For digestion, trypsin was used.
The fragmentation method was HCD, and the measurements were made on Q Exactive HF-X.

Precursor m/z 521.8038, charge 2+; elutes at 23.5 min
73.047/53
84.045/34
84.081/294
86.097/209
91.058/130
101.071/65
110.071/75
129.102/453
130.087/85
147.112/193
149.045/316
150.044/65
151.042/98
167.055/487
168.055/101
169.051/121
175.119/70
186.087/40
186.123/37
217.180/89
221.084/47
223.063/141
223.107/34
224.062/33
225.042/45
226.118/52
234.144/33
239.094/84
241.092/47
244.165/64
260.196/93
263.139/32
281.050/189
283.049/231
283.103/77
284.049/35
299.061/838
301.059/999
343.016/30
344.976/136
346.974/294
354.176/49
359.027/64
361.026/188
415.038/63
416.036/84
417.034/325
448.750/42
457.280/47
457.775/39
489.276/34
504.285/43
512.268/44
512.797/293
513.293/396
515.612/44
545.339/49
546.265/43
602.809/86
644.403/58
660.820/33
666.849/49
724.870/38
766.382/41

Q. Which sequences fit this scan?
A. QGNVVRELK
Assignment confidence: almost certain, 99%

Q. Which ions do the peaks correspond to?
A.
84.045  immonium E-H2O
84.081  immonium K-NH3
86.097  immonium L/I
101.071  a1
129.102  y1-H2O
130.087  y1-NH3
147.112  y1
186.087  b2
260.196  y2
283.103  b3-NH3
448.750  b8++
457.775  y8++
512.797  p-H2O++
513.293  p-NH3++
545.339  y4
644.403  y5
766.382  b7-NH3

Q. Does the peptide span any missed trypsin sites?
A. The missed-cleavage count is 1, with no cut after R6.

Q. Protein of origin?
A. Methionine--tRNA ligase, cytoplasmic (Mars1, Q68FL6), residues 854 to 862.

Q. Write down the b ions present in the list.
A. b2 and b8.